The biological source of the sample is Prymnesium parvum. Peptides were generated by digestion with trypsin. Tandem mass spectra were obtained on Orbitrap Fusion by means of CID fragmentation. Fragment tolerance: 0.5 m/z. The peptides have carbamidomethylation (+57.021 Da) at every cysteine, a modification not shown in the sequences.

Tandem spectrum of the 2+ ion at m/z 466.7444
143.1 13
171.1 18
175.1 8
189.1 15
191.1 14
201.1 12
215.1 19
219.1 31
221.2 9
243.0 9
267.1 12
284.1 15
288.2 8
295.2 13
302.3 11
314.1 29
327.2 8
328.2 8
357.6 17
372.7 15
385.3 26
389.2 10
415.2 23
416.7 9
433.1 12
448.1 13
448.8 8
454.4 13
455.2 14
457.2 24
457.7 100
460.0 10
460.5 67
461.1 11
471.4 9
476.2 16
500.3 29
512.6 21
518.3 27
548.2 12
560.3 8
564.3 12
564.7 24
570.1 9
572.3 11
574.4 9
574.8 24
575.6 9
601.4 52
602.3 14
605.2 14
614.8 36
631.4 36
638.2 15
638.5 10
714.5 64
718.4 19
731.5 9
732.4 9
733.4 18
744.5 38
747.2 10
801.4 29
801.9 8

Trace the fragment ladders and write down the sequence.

At charge 2+, a precursor m/z of 466.7444 gives a neutral mass of 931.474 Da.

Stepping through the y ions from the C-terminus, beginning from water plus a proton (19.018):
y1 175.1: +156.1 = R
y2 288.2: +113.1 = L/I
y3 385.3: +97.1 = P
y4 500.3: +115.0 = D
y5 601.4: +101.1 = T
y6 714.5: +113.1 = L/I
y7 801.4: +86.9 = S
MH+ - last y ion: 131.1 = M

b ions, from the N-terminus, starting at a proton (1.007):
b2 219.1: +218.1 = a gap that could be A + F, or A + M(+15.99), or M + S
b? 548.2: +329.1 = an unassigned stretch
From the last b ion to the whole peptide (MH+ - H2O): 366.3 = an unassigned stretch

Calculated mass 931.480 Da; matched peptide MSLTDPLR. The masses do not tell L from I, so that choice is not read from the ladders.

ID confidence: confident, 99%
Ions assigned:
* 175.1 = y1
* 288.2 = y2
* 385.3 = y3
* 500.3 = y4
* 601.4 = y5
* 714.5 = y6
* 801.4 = y7
* 219.1 = b2
* 548.2 = b5
* 201.1 = b2-H2O
* 314.1 = b3-H2O
* 415.2 = b4-H2O
* 191.1 = a2
* 457.7 = p-H2O(2+)
* 602.3 = y5 M+1